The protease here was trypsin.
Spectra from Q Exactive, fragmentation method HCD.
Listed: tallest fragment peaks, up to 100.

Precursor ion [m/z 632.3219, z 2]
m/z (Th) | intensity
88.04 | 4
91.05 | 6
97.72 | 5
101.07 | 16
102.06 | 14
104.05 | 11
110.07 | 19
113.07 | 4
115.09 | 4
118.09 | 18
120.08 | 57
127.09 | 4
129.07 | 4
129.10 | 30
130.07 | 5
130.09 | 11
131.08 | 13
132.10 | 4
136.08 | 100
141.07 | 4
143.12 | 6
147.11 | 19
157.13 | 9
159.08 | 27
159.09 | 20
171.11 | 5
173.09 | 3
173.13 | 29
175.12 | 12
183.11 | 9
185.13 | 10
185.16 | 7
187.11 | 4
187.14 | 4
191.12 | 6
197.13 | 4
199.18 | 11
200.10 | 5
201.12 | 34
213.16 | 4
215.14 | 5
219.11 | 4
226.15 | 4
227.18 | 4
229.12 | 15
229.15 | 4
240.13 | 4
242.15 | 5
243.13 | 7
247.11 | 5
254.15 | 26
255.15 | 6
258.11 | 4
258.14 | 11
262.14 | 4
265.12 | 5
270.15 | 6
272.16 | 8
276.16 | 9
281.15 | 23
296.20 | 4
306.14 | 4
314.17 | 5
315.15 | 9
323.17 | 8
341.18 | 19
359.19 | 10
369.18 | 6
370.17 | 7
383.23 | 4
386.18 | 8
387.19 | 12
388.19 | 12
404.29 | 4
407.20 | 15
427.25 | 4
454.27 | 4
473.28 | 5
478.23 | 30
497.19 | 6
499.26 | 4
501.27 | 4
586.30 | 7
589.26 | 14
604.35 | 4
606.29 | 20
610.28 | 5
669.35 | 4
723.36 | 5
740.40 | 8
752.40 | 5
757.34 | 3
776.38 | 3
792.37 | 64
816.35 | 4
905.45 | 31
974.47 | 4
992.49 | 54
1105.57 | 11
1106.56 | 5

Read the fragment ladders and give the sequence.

Precursor m/z 632.3219 at 2+ works out to 1262.629 Da neutral mass.

y ladder (C-terminus first), start = water + proton (19.018):
y1 147.11: +128.09 = K
y2 276.16: +129.05 = E
y3 407.20: +131.04 = M
y4 478.23: +71.03 = A
y5 606.29: +128.06 = Q
y6 792.37: +186.08 = W
y7 905.45: +113.08 = L/I
y8 992.49: +87.04 = S
y9 1105.57: +113.08 = L/I
Last y ion to MH+: 158.07 = tentatively A + S, or G + T, order unknown

b ions: N-terminus first, starting mass one proton (1.007):
b2 159.08: +158.07 = tentatively A + S, or G + T, order unknown
b3 272.16: +113.08 = L/I
b4 359.19: +87.03 = S

The steps fix [gap 158.07]LSLWQAMEK, where a mass stands for residues that they leave open. I and L are not distinguished.

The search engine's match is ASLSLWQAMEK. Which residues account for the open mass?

- AS: calculated 158.069, observed 158.07
Peptide mass: 1262.633 Da (calculated).

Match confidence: 0.99
Assigned peaks: 101.07 [imm. Q] | 102.06 [imm. E] | 104.05 [imm. M] | 129.10 [y1-H2O] | 130.09 [y1-NH3] | 131.08 [a2] | 141.07 [b2-H2O] | 147.11 [y1] | 159.08 [b2] | 159.09 [imm. W] | 254.15 [b3-H2O] | 258.14 [y2-H2O] | 272.16 [b3] | 276.16 [y2] | 341.18 [b4-H2O] | 359.19 [b4] | 386.18 [internal-WQA] | 407.20 [y3] | 454.27 [b5-H2O] | 478.23 [y4] | 589.26 [y5-NH3] | 606.29 [y5] | 792.37 [y6] | 905.45 [y7] | 992.49 [y8] | 1105.57 [y9]